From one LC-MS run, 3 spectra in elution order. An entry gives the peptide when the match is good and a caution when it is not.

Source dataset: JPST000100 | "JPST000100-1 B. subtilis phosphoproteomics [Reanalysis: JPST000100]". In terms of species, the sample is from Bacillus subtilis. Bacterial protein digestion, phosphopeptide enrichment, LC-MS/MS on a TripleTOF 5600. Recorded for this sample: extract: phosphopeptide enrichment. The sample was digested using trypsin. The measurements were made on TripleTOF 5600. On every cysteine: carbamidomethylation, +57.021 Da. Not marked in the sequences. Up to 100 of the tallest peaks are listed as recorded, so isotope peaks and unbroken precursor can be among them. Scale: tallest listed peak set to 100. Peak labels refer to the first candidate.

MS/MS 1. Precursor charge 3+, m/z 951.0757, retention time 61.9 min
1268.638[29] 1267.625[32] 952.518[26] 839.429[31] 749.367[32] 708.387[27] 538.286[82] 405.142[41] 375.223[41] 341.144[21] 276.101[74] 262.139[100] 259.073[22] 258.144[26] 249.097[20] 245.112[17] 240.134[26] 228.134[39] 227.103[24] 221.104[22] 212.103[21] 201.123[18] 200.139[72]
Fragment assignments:
m/z 212.103: b2-CH4SO
m/z 245.112: y2-NH3
m/z 259.073: b2-NH3
m/z 262.139: y2
m/z 276.101: b2
m/z 341.144: b3-CH4SO
m/z 375.223: y3
m/z 405.142: b3
m/z 538.286: y4
m/z 708.387: y6
m/z 839.429: y7
m/z 1267.625: y10
m/z 1268.638: y10 iso1
Candidate peptides:
1) M(ox)QEASNGKDTMT(ph)GHWEIMGLYIDK, very weak
2) M(ox)QEASNGKDT(ph)MTGHWEIMGLYIDK, very weak
3) M(ox)QEAS(ph)NGKDTMTGHWEIMGLYIDK, very weak

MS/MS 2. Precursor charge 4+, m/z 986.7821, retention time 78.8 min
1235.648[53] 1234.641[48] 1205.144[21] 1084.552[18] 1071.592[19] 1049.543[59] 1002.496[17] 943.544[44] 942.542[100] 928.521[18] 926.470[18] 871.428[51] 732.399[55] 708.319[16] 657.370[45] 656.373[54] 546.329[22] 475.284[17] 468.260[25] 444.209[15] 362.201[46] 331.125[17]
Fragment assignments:
m/z 331.125: b3
m/z 362.201: y4
m/z 444.209: b4
m/z 468.260: internal PIWA
m/z 475.284: y5
m/z 546.329: y6
m/z 732.399: y7
m/z 942.542: y9
m/z 943.544: y9 iso1
m/z 1071.592: y10
m/z 1084.552: b10
m/z 1234.641: y11
m/z 1235.648: y11 iso1
Candidate peptides:
1) TNDLVADQVKKGLAGLSEEQVAASVIAYEPIWAIGTGK isolated at M+2, strong

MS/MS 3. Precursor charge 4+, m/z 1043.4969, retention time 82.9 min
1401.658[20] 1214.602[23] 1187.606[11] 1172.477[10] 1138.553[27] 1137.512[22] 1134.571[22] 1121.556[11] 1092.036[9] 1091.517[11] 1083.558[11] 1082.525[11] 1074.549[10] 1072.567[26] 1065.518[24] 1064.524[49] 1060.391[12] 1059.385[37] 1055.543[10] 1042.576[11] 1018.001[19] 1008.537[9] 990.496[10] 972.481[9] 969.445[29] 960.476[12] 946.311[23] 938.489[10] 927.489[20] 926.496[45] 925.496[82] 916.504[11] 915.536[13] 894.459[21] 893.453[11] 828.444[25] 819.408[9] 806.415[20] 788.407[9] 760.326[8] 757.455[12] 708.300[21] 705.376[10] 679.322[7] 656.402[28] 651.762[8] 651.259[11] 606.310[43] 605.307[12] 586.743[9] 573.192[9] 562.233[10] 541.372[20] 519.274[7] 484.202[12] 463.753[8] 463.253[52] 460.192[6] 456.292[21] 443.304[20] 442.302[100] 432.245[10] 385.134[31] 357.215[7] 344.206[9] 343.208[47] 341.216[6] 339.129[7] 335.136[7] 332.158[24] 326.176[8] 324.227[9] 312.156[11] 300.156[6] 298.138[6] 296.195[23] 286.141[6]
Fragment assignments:
m/z 357.215: y3-H2O
m/z 432.245: y4
m/z 519.274: y5
m/z 606.310: y6
m/z 705.376: y7
m/z 788.407: y8-H2O
m/z 806.415: y8
m/z 893.453: y9
m/z 894.459: y9 iso1
m/z 1064.524: y11
m/z 1401.658: y14
Candidate peptides:
1) GALPFMADLIKHIDTYLEMDFMDVSSYGNSTVSSGEVK isolated at M+3, weak